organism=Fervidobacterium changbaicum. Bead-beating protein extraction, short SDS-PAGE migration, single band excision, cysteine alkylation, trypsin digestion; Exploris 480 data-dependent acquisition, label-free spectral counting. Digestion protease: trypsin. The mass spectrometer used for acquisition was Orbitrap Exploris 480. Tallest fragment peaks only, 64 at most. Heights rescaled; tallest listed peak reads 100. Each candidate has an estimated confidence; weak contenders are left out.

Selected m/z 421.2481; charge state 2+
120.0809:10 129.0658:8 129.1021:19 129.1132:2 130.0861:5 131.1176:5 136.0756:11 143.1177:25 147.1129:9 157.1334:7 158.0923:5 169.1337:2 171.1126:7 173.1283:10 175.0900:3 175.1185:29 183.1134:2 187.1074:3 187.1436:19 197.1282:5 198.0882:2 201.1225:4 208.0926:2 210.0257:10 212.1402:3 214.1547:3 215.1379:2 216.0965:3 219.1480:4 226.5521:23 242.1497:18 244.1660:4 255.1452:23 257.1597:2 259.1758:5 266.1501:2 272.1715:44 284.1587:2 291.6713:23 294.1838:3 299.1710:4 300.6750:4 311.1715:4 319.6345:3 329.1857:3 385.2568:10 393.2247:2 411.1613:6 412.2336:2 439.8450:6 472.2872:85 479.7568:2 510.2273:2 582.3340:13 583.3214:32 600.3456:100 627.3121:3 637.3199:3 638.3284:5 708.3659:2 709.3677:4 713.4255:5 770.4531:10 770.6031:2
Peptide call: AGIQSIPR - 99%
Modifications: none; Molecular formula: C36H64N12O11; Calculated mass: 840.4818 Da; Error: -0.1 ppm; Backbone bonds with an ion: 7 of 7; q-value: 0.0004; From protein: Amino acid ABC transporter permease (CBS1_03550, A0ABX5QR01); Taxon: Fervidobacterium changbaicum; Observed mass: 840.482 Da
Annotated peaks:
120.0809 10 n/a
129.0658 8 b2
129.1021 19 n/a
129.1132 2 R immonium
130.0861 5 n/a
131.1176 5 n/a
136.0756 11 n/a
143.1177 25 int(GI-28)
147.1129 9 n/a
157.1334 7 n/a
158.0923 5 y1-17
169.1337 2 n/a
171.1126 7 int(GI)
173.1283 10 int(SI-28)
175.0900 3 n/a
175.1185 29 y1
183.1134 2 int(SI-18)
187.1074 3 n/a
187.1436 19 n/a
197.1282 5 n/a
198.0882 2 int(QS-18)
201.1225 4 int(SI)
208.0926 2 n/a
210.0257 10 n/a
212.1402 3 n/a
214.1547 3 a3
215.1379 2 n/a
216.0965 3 int(QS)
219.1480 4 n/a
226.5521 23 n/a
242.1497 18 b3
244.1660 4 n/a
255.1452 23 y2-17
257.1597 2 n/a
259.1758 5 n/a
266.1501 2 n/a
272.1715 44 y2
284.1587 2 n/a
291.6713 23 y5-18^2
294.1838 3 n/a
299.1710 4 int(GIQ)
300.6750 4 y5^2
311.1715 4 n/a
319.6345 3 n/a
329.1857 3 n/a
385.2568 10 y3
393.2247 2 n/a
411.1613 6 n/a
412.2336 2 n/a
439.8450 6 n/a
472.2872 85 y4
479.7568 2 n/a
510.2273 2 n/a
582.3340 13 y5-18
583.3214 32 y5-17
600.3456 100 y5
627.3121 3 n/a
637.3199 3 n/a
638.3284 5 n/a
708.3659 2 n/a
709.3677 4 n/a
713.4255 5 y6
770.4531 10 y7
770.6031 2 n/a